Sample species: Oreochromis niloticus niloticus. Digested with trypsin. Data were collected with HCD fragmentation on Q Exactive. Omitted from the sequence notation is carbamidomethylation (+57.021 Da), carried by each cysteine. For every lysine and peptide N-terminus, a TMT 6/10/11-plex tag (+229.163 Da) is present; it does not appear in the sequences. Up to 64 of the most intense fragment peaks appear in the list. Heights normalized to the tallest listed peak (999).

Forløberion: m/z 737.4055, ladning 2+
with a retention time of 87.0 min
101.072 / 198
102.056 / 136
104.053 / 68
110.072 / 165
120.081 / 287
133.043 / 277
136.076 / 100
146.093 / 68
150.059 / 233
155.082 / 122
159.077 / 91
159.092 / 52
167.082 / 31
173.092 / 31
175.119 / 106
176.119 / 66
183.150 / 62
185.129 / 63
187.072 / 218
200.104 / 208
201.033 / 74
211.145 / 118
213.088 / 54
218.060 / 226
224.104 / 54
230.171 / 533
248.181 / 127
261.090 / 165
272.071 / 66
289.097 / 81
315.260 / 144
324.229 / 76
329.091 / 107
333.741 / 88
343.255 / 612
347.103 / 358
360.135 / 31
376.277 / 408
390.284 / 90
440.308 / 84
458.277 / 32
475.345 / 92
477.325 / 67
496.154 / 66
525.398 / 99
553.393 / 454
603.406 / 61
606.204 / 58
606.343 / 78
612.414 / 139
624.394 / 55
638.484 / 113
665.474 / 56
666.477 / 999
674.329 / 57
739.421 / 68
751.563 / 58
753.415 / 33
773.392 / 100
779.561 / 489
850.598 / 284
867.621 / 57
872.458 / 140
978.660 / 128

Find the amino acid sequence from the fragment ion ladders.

The precursor sits at m/z 737.4055 with charge 2+, so the neutral mass is 1472.796 Da.

From a start of one proton (1.007), the b ions read from the N-terminal end:
b1 343.255: +342.248 = L/I with the terminal +229.16
b2 440.308: +97.053 = P
b3 553.393: +113.085 = L/I
b4 666.477: +113.084 = L/I
b5 779.561: +113.084 = L/I
b6 850.598: +71.037 = A
b7 978.660: +128.062 = Q
From the end of the b ladder to the whole peptide (MH+, less water): 477.13 = a gap that this step does not resolve

Partial sequence: LPLLLAQ[gap 477.13]. L stands for leucine or isoleucine, which have the same mass.

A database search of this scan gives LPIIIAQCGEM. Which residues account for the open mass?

477.13 Da is C(cam)GEM, whose residues add up to 477.135.
Total: 1472.793 Da calculated, 1472.796 Da from the precursor.

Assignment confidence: near certain, 99%
Fragment assignments:
m/z 666.48: b4+
m/z 343.26: b1+
m/z 230.17: intact tag
m/z 779.56: b5+
m/z 553.39: b3+
m/z 347.10: internal CGE
m/z 850.60: b6+
m/z 133.04: imm C(cam)
m/z 150.06: y1+
m/z 101.07: imm Q
m/z 261.09: y2-H2O+
m/z 315.26: a1+
m/z 102.06: imm E
m/z 978.66: b7+
m/z 638.48: a4+
m/z 329.09: internal CGE-H2O
m/z 525.40: a3+
m/z 440.31: b2+
m/z 324.23: internal PII
m/z 104.05: imm M
m/z 496.15: y4+
m/z 751.56: a5+
m/z 606.20: y5-H2O+
m/z 360.14: internal AQC